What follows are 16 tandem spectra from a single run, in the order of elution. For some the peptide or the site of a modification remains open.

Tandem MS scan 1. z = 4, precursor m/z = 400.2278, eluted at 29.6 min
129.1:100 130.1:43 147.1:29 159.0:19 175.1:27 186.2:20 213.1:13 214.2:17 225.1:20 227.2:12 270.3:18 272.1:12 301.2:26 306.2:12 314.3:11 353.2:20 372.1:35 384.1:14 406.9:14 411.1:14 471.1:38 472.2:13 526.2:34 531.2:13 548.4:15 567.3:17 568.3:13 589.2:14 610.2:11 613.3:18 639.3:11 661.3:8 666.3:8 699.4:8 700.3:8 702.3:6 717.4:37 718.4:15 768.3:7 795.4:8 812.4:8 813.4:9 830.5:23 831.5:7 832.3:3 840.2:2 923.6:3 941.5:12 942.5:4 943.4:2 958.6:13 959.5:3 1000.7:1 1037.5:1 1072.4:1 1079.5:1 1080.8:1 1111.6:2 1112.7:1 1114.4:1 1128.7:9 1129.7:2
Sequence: AGKDPGLQIWRVEK as its M+1 isotope - firm
Theoretical neutral mass: 1595.8784 Da
Ion assignments: y1 = 147.1, imm W = 159.0, b4 = 372.1, b8²⁺ = 384.1, b6 = 526.2, y4 = 531.2, y10²⁺ = 613.3, b7 = 639.3, b12²⁺ = 661.3, y5-H2O = 699.4, y5 = 717.4, y5 isotope = 718.4, y6-H2O = 812.4, y6-NH3 = 813.4, y6 = 830.5, y6 isotope = 831.5, y7-NH3 = 941.5, y7-NH3 isotope = 942.5, y7 = 958.6, y7 isotope = 959.5, y9-NH3 = 1111.6, y9-NH3 isotope = 1112.7, y9 = 1128.7, y9 isotope = 1129.7

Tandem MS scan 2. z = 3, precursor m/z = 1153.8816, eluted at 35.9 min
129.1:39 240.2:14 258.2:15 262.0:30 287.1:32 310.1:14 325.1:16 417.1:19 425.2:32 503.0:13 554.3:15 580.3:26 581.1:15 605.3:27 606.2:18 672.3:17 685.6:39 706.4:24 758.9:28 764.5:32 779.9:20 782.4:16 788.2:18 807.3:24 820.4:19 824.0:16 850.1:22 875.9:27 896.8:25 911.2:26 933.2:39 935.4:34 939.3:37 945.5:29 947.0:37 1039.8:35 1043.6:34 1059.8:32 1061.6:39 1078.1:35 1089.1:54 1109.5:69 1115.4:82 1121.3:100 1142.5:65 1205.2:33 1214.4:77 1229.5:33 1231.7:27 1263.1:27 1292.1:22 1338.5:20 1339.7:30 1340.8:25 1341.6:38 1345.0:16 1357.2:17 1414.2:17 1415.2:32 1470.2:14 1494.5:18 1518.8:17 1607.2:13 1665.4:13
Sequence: EVTGQEYKPGSAPVQKPASS[Phospho]PAATSSNTALYDK - speculative; EVTGQEYKPGS[Phospho]APVQKPASSPAATSSNTALYDK - speculative; EVTGQEYKPGSAPVQKPAS[Phospho]SPAATSSNTALYDK - speculative; EVTGQEYKPGSAPVQKPASSPAATS[Phospho]SNTALYDK - speculative
Same sequence; the site is what is uncertain.
Ion assignments, taking the likeliest candidate: y1-H2O = 129.1, b5²⁺ = 258.2, y2 = 262.0, y3 = 425.2, b7 = 807.3, y8 = 911.2, b8 = 935.4, b20²⁺ = 1061.6, y31³⁺ = 1078.1, p-H3PO4³⁺ = 1121.3, y22²⁺ = 1142.5, y24²⁺ = 1214.4, b12-H2O = 1229.5, b24²⁺ = 1231.7, y25²⁺ = 1263.1, y13 = 1338.5, y15-H3PO4 = 1494.5, y31-H2O²⁺ = 1607.2

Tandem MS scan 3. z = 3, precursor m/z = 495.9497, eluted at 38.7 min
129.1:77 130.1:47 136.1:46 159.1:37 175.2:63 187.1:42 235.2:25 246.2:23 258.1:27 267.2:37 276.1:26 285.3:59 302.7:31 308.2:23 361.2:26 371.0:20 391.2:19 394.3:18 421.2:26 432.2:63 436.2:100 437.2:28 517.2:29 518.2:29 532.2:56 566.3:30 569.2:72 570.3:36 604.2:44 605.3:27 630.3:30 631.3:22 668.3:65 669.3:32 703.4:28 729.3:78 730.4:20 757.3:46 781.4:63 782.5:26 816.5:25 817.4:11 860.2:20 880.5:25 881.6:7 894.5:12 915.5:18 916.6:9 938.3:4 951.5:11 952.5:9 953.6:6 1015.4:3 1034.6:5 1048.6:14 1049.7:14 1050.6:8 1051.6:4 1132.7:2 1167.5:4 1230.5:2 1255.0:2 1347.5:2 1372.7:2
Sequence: HGLQPAVLVHWAR as its M+2 isotope - firm
Theoretical neutral mass: 1482.8208 Da
Ion assignments: imm W = 159.1, y1 = 175.2, y2 = 246.2, b5²⁺ = 267.2, y4²⁺ = 285.3, b6²⁺ = 302.7, b3 = 308.2, y6²⁺ = 391.2, y3 = 432.2, b4 = 436.2, b4 isotope = 437.2, y4 = 569.2, y4 isotope = 570.3, b6 = 604.2, y5 = 668.3, y5 isotope = 669.3, b7 = 703.4, y6 = 781.4, y6 isotope = 782.5, b8 = 816.5, b8 isotope = 817.4, y7 = 880.5, y7 isotope = 881.6, b9 = 915.5, b9 isotope = 916.6, y8 = 951.5, y8 isotope = 952.5, b10-H2O = 1034.6, y9 = 1048.6

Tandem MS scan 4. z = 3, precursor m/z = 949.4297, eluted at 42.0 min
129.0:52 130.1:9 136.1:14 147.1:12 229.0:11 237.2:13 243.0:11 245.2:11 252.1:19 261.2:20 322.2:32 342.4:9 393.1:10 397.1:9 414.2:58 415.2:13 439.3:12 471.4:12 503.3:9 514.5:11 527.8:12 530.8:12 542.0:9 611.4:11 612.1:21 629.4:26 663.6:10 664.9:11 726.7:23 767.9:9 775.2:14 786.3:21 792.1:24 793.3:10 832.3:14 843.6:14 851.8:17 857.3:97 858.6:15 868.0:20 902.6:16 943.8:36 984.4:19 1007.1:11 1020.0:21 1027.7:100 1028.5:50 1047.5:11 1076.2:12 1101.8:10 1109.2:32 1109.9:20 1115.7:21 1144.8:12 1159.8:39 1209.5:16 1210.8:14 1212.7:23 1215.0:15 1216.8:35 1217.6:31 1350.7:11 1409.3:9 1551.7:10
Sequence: YIHNTYPSGEDQTEYCRAVDELNK as its M+1 isotope - good
Theoretical neutral mass: 2844.2661 Da
Ion assignments: y1-H2O = 129.0, imm Y = 136.1, y1 = 147.1, y4²⁺ = 252.1, y2 = 261.2, b3 = 414.2, b3 isotope = 415.2, y4 = 503.3, b5-H2O = 611.4, b5 = 629.4, y22³⁺ = 857.3, y18²⁺ = 1027.7, y9 = 1047.5, y19²⁺ = 1109.2, y20²⁺ = 1159.8, y10 = 1210.8, y21²⁺ = 1216.8, y13-NH3 = 1551.7

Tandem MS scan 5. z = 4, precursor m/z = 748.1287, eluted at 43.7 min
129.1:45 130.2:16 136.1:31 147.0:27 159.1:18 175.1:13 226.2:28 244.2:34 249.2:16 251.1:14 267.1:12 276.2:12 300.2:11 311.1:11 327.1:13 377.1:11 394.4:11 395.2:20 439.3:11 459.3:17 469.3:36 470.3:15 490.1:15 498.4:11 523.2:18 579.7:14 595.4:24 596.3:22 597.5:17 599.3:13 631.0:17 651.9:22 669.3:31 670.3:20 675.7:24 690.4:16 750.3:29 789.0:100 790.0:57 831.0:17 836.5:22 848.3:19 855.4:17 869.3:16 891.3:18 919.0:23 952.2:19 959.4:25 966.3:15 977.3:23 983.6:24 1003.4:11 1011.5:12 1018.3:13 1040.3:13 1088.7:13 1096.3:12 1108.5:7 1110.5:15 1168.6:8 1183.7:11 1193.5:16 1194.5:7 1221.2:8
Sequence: EHQLSLQTCQENPPAQEAQSVSIPKPK as its M+2 isotope - firm
Theoretical neutral mass: 2986.4818 Da
Ion assignments: y1-H2O = 129.1, y1 = 147.0, y2-H2O = 226.2, y2 = 244.2, b2-H2O = 249.2, b2 = 267.1, b3-H2O = 377.1, b3 = 395.2, y4 = 469.3, y4 isotope = 470.3, b5 = 595.4, y6 = 669.3, b6-H2O = 690.4, y15²⁺ = 789.0, b7 = 836.5, y8 = 855.4, y9 = 983.6, b18²⁺ = 1003.4, b20²⁺ = 1110.5, b10 = 1168.6, y11 = 1183.7

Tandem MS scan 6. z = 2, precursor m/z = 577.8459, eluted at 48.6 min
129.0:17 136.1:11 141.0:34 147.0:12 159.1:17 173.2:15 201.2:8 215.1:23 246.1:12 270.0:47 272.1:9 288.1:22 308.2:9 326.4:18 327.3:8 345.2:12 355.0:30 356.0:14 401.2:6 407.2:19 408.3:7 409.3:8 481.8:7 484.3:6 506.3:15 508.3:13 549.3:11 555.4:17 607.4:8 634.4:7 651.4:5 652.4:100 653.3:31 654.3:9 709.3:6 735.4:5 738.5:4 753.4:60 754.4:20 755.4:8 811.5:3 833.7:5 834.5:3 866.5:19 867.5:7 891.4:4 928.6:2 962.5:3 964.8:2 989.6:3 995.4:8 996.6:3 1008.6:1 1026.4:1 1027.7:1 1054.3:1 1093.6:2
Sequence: GTEITPPIVVK as its M+1 isotope - firm
Theoretical neutral mass: 1152.6754 Da
Ion assignments: y1-H2O = 129.0, b2-H2O = 141.0, y1 = 147.0, b2 = 159.1, y2 = 246.1, b3-H2O = 270.0, b3 = 288.1, y3 = 345.2, b4 = 401.2, b5-H2O = 484.3, y10²⁺ = 549.3, y5 = 555.4, y6-H2O = 634.4, y6 = 652.4, y6 isotope = 653.3, y7-H2O = 735.4, y7 = 753.4, y7 isotope = 754.4, y8 = 866.5, y8 isotope = 867.5, b9-NH3 = 891.4, b10-H2O = 989.6

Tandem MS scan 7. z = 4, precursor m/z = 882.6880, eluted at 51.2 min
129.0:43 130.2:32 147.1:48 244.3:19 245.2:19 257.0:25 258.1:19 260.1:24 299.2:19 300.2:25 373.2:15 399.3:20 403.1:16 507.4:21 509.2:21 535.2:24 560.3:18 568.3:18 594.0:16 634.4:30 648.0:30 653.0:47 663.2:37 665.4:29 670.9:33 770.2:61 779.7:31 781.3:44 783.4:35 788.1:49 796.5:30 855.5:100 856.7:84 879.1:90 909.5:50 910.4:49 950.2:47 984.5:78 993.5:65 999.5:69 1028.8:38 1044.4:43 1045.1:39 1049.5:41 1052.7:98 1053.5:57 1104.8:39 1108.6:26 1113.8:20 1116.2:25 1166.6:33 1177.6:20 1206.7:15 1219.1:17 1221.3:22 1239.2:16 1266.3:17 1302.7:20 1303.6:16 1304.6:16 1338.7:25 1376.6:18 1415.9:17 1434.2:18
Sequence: LANVHQATSEN[Deamidated]HEQAADPAIQALESRQEDILK - tentative; LANVHQATSENHEQ[Deamidated]AADPAIQALESRQEDILK - speculative
Same sequence; the site is what is uncertain.
Ion assignments, taking the likeliest candidate: y1-H2O = 129.0, y1 = 147.1, y2 = 260.1, b3 = 299.2, y3 = 373.2, b5 = 535.2, b16³⁺ = 568.3, b14²⁺ = 781.3, y21³⁺ = 788.1, b17²⁺ = 909.5, y18²⁺ = 984.5, b19²⁺ = 993.5, y28³⁺ = 1044.4, b29³⁺ = 1052.7, b11 = 1166.6, y22²⁺ = 1239.2

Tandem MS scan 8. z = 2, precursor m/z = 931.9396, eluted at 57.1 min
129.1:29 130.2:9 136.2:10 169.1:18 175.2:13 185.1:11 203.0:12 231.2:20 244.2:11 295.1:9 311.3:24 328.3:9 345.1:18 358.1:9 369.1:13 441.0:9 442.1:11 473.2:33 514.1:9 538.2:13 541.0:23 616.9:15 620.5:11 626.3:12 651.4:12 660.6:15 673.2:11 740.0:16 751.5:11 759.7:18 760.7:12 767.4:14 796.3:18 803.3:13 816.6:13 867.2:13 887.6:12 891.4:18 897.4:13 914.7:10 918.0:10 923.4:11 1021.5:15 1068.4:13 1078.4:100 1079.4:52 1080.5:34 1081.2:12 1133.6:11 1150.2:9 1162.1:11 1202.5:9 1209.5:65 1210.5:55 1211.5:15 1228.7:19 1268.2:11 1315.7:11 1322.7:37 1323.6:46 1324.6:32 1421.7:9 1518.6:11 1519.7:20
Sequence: TENPVLMGMSSQN[Deamidated]GQLR - good; TENPVLMGMSSQ[Deamidated]NGQLR - speculative
Same sequence; the site is what is uncertain.
Theoretical neutral mass: 1861.8662 Da | Mass error: -0.9 ppm
Ion assignments, taking the likeliest candidate: y1 = 175.2, a2 = 203.0, b2 = 231.2, b3 = 345.1, b4 = 442.1, y4 = 473.2, a6 = 626.3, y7 = 803.3, y9 = 1021.5, y10 = 1078.4, y10 isotope = 1079.4, y11 = 1209.5, y11 isotope = 1210.5, y12 = 1322.7, y13 = 1421.7, y14 = 1518.6

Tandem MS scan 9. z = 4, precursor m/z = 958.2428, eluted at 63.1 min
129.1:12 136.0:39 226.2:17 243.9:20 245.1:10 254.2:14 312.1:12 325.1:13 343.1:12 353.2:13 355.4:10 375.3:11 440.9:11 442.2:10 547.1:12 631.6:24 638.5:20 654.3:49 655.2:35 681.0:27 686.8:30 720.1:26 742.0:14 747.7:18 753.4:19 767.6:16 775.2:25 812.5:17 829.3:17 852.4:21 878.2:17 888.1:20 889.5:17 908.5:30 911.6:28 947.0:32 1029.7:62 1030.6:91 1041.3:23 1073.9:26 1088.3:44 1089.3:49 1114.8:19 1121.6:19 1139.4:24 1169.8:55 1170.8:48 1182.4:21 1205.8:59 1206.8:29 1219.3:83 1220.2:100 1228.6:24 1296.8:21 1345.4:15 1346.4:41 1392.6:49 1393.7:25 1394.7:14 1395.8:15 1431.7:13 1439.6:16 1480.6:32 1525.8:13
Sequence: IRRPHDYQPLPGMSENPSVYVPGVVSTVVPDSAHK as its M+1 isotope - fair; IRRPHDYQPLPGMSEN[Deamidated]PSVYVPGVVSTVVPDSAHK - speculative
Ion assignments, taking the likeliest candidate: y1-H2O = 129.1, imm Y = 136.0, y3 = 355.4, y4 = 442.2, y6 = 654.3, y7 = 753.4, b6 = 775.2, y8 = 852.4, b15²⁺ or y26³⁺ = 889.5, b19²⁺ = 1088.3, y11 = 1139.4, b20²⁺ = 1169.8, b21²⁺ = 1219.3, y24²⁺ or b34³⁺ = 1228.6, y14 = 1392.6, y14 isotope = 1393.7

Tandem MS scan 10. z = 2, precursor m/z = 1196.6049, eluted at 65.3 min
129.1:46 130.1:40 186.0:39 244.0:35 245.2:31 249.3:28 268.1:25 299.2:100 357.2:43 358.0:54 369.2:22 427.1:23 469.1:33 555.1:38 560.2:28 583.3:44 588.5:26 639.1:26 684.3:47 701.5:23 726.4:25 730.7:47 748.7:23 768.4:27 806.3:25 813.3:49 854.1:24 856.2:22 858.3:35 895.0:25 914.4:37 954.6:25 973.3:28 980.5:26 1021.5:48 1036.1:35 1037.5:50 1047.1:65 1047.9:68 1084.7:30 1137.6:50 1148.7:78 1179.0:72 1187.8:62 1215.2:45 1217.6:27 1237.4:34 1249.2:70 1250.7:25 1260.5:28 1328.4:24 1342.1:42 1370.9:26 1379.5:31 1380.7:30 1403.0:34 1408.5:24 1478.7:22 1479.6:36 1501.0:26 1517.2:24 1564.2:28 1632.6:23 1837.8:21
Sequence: NALKQETEVELYN[Deamidated]EFPEPIK - good
Theoretical neutral mass: 2391.1846 Da | Mass error: +4.5 ppm
Ion assignments: y1-H2O = 129.1, b2 = 186.0, b3 = 299.2, y3 = 357.2, b4 = 427.1, b5 = 555.1, y5 = 583.3, b6 = 684.3, b7-NH3 = 768.4, b8 = 914.4, y17²⁺ = 1047.9, y9 = 1137.6, p-H2O²⁺ = 1187.8, y10 = 1250.7, y11 = 1379.5, y11 isotope = 1380.7, y12 = 1478.7, y15 = 1837.8

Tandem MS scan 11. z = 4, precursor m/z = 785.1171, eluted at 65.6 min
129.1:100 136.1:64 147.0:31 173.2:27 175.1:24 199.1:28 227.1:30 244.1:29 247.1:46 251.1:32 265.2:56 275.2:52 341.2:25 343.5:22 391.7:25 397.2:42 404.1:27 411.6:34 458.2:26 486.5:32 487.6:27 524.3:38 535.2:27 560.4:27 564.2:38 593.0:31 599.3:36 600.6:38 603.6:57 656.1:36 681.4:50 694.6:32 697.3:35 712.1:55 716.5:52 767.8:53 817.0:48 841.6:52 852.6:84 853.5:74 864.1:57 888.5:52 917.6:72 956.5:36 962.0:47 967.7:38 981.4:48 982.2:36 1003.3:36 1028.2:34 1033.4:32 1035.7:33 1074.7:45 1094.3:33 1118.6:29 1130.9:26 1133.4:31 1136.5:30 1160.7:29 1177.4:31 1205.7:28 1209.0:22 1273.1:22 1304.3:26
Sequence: YYQHLYSIHLADQAEECTMQLSDHIK as its M+1 isotope - tentative; YYQ[Deamidated]HLYSIHLADQAEECTMQLSDHIK - speculative
Ion assignments, taking the likeliest candidate: y1-H2O = 129.1, imm Y = 136.1, y1 = 147.0, y3²⁺ = 199.1, y3 = 397.2, y8²⁺ = 486.5, b8²⁺ = 535.2, y5 = 599.3, b9²⁺ = 603.6, y14²⁺ or b13²⁺ = 817.0, b14²⁺ = 852.6, b16²⁺ = 981.4, b17²⁺ = 1033.4, b9 = 1205.7, y22²⁺ = 1273.1, b22-H2O²⁺ or y11 = 1304.3

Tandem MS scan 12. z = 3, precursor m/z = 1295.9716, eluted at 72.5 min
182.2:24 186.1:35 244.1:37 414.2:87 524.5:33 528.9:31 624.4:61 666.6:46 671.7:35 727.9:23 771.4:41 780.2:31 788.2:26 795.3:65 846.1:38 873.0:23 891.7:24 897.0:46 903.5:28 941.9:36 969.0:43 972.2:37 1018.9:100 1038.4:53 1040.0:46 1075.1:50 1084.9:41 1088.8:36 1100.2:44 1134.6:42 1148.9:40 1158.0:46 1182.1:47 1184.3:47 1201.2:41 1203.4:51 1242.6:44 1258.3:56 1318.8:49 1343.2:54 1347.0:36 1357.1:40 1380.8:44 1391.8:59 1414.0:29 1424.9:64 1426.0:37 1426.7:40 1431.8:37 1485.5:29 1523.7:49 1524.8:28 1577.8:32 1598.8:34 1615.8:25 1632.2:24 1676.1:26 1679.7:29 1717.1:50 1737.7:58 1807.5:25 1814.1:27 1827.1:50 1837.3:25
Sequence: IHYNKDGSYDMQIQDKVLN[Deamidated]VSGELVNEGDVTYIK - tentative; IHYNKDGSYDMQIQ[Deamidated]DKVLNVSGELVNEGDVTYIK - speculative; IHYNKDGSYDMQ[Deamidated]IQDKVLNVSGELVNEGDVTYIK - speculative; IHYNKDGSYDMQIQDKVLNVSGELVNEGDVTYIK as its M+1 isotope - speculative
Ion assignments, taking the likeliest candidate: b3 = 414.2, y4 = 524.5, b6 = 771.4, b20³⁺ = 788.2, y7 = 795.3, b16²⁺ = 969.0, b17²⁺ = 1018.9, y9 = 1038.4, y19²⁺ = 1040.0, b18²⁺ = 1075.1, b20²⁺ = 1182.1, y33³⁺ = 1258.3, b23²⁺ = 1318.8, y24²⁺ = 1347.0, b25²⁺ = 1424.9, y14 = 1523.7, y14 isotope = 1524.8, y29²⁺ = 1615.8, b29²⁺ = 1632.2, y30²⁺ = 1679.7, y16 = 1737.7, b32²⁺ = 1814.1

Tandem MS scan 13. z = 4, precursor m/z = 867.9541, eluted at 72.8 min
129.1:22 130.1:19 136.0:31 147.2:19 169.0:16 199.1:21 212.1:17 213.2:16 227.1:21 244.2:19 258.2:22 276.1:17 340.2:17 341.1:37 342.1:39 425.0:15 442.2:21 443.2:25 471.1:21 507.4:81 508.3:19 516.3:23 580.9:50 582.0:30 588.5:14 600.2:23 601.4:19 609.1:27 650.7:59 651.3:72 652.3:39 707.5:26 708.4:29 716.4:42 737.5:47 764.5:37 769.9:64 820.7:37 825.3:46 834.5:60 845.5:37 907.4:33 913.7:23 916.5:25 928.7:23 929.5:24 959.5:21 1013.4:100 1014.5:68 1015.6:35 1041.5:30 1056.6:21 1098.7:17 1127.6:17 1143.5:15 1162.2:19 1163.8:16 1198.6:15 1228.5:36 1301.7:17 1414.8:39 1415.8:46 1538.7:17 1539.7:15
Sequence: ASALAEHVKPVVVIPNETPEDEEPAESLVEIR as its M+1 isotope - good
Theoretical neutral mass: 3466.7831 Da
Ion assignments: b3-H2O = 212.1, b7²⁺ = 341.1, y9²⁺ = 507.4, y4 = 516.3, b13²⁺ = 651.3, y6 = 716.4, y7 = 845.5, b9 = 907.4, y8 = 916.5, b18²⁺ = 928.7, y9 = 1013.4, y9 isotope = 1014.5, b20²⁺ = 1041.5, b31³⁺ or b21²⁺ = 1098.7, b22²⁺ = 1163.8, b23²⁺ = 1228.5, b13 = 1301.7, b14 = 1414.8

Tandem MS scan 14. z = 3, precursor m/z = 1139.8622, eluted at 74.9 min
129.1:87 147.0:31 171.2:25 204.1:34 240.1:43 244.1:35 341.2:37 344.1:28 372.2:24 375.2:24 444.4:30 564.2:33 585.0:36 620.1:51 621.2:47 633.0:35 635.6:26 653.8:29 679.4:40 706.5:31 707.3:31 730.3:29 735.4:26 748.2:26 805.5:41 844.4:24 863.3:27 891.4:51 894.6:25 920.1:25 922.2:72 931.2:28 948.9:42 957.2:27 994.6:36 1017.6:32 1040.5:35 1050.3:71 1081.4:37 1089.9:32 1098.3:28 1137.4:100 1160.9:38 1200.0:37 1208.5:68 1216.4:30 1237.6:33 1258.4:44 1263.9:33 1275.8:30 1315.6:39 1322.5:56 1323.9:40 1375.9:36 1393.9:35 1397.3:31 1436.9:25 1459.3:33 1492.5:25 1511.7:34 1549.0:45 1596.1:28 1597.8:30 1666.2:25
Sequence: QKPFAFGNTSSTGSVFGFSFNASQSQSSEEQK as its M+1 isotope - good
Theoretical neutral mass: 3415.5593 Da
Ion assignments: y1-H2O or b2²⁺ = 129.1, y1 = 147.0, y5 = 620.1, y13²⁺ = 735.4, y8 = 922.2, b18²⁺ = 931.2, y9 = 1050.3, y10 = 1137.4, y11 = 1208.5, y24²⁺ = 1263.9, y12 = 1322.5, b15-NH3 = 1492.5

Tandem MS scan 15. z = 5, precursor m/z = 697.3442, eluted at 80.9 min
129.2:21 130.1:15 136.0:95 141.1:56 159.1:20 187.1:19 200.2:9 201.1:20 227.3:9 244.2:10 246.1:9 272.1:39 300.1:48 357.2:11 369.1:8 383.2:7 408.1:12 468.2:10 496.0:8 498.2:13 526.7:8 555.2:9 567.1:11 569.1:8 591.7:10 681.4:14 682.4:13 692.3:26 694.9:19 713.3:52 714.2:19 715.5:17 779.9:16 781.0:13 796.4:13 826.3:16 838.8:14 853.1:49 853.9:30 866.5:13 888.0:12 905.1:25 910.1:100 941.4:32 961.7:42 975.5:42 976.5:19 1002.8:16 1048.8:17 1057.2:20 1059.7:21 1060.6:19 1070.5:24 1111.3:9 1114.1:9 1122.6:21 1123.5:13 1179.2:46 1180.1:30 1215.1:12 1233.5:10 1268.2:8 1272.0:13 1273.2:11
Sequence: LWLFGYDEQRRPLTVENMYEDISQDHVK as its M+1 isotope - firm
Theoretical neutral mass: 3480.6772 Da
Ion assignments: imm Y = 136.0, imm W = 159.1, y2 = 246.1, a2 = 272.1, b2 = 300.1, y6²⁺ = 357.2, y3 = 383.2, y4 = 498.2, y9-H2O²⁺ = 526.7, y6 = 713.3, y6 isotope = 714.2, y7 = 826.3, y8 = 941.4, b16²⁺ = 1002.8, b17²⁺ = 1059.7, y9 = 1070.5, y10 = 1233.5

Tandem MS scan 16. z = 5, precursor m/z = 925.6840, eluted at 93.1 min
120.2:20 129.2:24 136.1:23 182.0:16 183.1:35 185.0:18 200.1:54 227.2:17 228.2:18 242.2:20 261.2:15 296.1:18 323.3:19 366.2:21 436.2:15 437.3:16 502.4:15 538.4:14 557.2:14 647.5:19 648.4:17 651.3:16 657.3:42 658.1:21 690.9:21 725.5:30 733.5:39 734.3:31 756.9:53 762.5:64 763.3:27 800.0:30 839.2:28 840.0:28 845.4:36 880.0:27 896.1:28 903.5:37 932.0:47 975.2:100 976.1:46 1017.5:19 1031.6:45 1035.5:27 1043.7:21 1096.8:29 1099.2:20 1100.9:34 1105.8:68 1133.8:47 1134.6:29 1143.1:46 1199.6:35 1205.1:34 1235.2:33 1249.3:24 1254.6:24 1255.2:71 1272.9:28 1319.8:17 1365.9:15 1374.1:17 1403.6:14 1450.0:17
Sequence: QVLIASHLPSYELRHNQVESIFLSAIDLYGHQFCPDNLKK as its M+1 isotope - good
Theoretical neutral mass: 4622.3744 Da
Ion assignments: imm F = 120.2, y1-H2O = 129.2, imm Y = 136.1, a2 = 200.1, b2 = 228.2, b3-H2O = 323.3, b4-H2O = 436.2, b4-NH3 = 437.3, y4 = 502.4, y12²⁺ = 725.5, y23³⁺ = 880.0, y15²⁺ = 896.1, y17²⁺ = 975.2, y18²⁺ = 1031.6, b18²⁺ = 1043.7, y21²⁺ = 1205.1, b22-H2O²⁺ = 1272.9

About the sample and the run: The analysed material came from Xenopus laevis. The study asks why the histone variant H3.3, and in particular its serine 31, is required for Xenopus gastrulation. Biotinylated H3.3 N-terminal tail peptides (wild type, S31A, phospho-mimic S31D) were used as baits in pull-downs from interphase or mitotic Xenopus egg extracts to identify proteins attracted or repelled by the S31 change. Recorded for this sample: material: egg extract; extract: biotinylated H3.3 N-terminal tail peptide pull-down, streptavidin beads. The digesting enzyme was trypsin. Tandem mass spectra were obtained on Orbitrap Fusion by means of HCD fragmentation. Fragment masses are of low resolution, good to about 0.5 m/z.